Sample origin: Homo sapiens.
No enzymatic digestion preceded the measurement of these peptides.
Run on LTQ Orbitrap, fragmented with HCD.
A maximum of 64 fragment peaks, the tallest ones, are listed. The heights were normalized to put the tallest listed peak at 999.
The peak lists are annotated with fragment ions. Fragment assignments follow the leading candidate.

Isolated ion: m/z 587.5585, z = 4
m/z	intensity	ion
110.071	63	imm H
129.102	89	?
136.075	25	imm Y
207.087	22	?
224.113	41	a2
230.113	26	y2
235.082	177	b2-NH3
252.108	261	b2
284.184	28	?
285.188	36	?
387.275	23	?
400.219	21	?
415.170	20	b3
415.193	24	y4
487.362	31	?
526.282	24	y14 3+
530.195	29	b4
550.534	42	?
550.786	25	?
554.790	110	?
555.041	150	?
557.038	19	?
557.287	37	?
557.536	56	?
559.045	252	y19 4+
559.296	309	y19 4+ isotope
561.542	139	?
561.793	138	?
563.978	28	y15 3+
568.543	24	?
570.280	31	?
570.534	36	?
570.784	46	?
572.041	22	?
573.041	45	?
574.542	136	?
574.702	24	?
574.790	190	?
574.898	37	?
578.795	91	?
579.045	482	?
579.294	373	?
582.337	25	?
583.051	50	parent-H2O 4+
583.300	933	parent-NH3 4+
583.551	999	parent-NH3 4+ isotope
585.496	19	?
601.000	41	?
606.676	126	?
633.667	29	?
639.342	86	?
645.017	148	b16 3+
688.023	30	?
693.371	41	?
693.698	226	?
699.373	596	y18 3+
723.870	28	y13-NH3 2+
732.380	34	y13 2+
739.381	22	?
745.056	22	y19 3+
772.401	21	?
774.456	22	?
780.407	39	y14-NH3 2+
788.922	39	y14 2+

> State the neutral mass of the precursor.
Multiplying (m/z − 1.00728) by 4 gives a neutral mass of 2346.205 Da.

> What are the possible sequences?
NHYDKILAHSRIRGRDQGPN
Estimated confidence: 99%
Other contenders: n/a